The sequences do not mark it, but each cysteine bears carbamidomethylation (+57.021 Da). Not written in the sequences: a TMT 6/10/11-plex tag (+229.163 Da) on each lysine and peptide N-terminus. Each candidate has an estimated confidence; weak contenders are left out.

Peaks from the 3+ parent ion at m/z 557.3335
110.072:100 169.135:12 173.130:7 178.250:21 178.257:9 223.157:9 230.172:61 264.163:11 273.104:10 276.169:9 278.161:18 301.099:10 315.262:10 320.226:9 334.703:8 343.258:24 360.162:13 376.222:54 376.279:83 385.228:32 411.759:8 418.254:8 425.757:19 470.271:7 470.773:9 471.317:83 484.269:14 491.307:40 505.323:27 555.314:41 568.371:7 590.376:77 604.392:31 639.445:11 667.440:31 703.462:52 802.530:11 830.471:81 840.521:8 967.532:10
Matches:
1. IQPVM(+31.99)HIVDK [90%]
Calculated monoisotopic mass: 1668.9639 Da
Mass error: +8.9 ppm
Backbone bonds with an ion: 9 of 9
Species: Desulfitobacterium hafniense
Neutral mass: 1668.979 Da
Residues whose order the peaks leave open: none
Explained peaks: 110.072 -> imm H, 230.172 -> tag ion, 273.104 -> M(+31.99)H-CO internal, 301.099 -> M(+31.99)H internal, 315.262 -> a1+, 343.258 -> b1+, 360.162 -> PVM(+31.99) internal, 376.279 -> y1+, 411.759 -> y5-H2O++, 471.317 -> b2+, 484.269 -> b6++, 491.307 -> y2+, 568.371 -> b3+, 590.376 -> y3+, 639.445 -> a4+, 667.440 -> b4+, 703.462 -> y4+, 830.471 -> b5+, 840.521 -> y5+, 967.532 -> b6+

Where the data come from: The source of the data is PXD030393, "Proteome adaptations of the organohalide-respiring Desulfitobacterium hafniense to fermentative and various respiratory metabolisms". Source organism: Desulfitobacterium hafniense DCB-2. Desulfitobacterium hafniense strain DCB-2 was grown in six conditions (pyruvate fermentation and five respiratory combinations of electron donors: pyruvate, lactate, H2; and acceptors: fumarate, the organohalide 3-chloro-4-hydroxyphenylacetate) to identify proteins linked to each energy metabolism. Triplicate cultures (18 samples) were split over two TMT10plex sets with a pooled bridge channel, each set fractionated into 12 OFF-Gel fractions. The sample: strain: DCB-2; material: cells; extract: OFF-Gel peptide fraction; fraction: 09. The peptides result from digestion with trypsin. Spectra from Orbitrap Fusion Lumos, fragmentation method HCD.